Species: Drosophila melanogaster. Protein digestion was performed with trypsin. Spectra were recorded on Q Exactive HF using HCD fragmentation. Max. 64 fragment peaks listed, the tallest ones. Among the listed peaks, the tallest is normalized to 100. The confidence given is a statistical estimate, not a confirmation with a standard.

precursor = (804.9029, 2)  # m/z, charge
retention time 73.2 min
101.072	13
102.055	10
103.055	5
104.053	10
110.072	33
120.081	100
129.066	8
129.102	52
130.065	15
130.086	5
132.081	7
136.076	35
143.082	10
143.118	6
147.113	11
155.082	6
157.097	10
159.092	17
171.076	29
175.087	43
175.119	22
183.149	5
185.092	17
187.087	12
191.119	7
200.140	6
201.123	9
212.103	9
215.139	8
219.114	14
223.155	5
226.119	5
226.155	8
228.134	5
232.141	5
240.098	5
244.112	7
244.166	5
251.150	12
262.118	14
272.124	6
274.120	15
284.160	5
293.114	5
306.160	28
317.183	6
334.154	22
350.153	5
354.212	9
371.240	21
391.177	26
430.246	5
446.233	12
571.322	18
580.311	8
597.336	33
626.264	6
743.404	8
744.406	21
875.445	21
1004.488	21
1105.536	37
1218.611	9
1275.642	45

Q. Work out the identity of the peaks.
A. 175.119 y1, 371.240 y3, 597.336 y5, 744.406 y6, 875.445 y7, 1004.488 y8, 1105.536 y9, 1218.611 y10, 1275.642 y11, 334.154 b2, 391.177 b3, 354.212 y3-NH3, 580.311 y5-NH3, 306.160 a2, 215.139 internal LT, 102.055 E immonium, 104.053 M immonium, 120.081 F immonium, 159.092 W immonium

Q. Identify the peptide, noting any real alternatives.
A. FWGLTEMFPEPVR
Conf.: very high

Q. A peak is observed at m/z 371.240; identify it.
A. At m/z 371.240 the ion is y3, which denotes the last 3 residues (PVR), charge 1+.

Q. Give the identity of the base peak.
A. The peak at m/z 120.081 is the ion F immonium, which here means the immonium ion of phenylalanine.